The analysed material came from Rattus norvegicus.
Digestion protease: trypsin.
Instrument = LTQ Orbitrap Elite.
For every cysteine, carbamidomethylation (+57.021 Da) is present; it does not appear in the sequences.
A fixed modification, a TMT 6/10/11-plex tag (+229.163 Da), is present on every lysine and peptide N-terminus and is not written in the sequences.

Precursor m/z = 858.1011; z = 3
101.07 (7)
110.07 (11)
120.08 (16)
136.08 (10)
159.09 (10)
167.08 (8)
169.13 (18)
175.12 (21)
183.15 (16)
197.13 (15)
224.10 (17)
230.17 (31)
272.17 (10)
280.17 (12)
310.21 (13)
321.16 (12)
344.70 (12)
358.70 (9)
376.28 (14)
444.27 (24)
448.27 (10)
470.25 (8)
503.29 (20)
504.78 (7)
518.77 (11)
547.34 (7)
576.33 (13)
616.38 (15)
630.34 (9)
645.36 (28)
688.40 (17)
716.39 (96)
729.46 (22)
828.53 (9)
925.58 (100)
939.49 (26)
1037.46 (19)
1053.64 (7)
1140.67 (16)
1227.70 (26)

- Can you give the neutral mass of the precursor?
  2571.281 Da, from (m/z − 1.00728) × 3.

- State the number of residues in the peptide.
  21 amino acid residues.

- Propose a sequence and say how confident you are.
  FAQS[Phospho]APGS[Phospho]PLSSQPVLITVQR
Confidence in the match: 99%

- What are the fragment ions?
  101.07 immonium Q, 120.08 immonium F, 169.13 internal PV-CO, 175.12 y1, 197.13 internal PV, 230.17 whole tag, 310.21 internal PVL, 448.27 b2, 503.29 y4, 576.33 b3, 616.38 y5, 645.36 b4-H3PO4, 716.39 b5-H3PO4, 729.46 y6, 828.53 y7, 925.58 y8, 1037.46 b8-H3PO4, 1053.64 y9, 1140.67 y10, 1227.70 y11

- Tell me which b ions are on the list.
  b2 and b3.

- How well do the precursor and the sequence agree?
  Theoretical m/z 858.0973; mass error +4.4 ppm.

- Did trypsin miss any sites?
  Count: 0.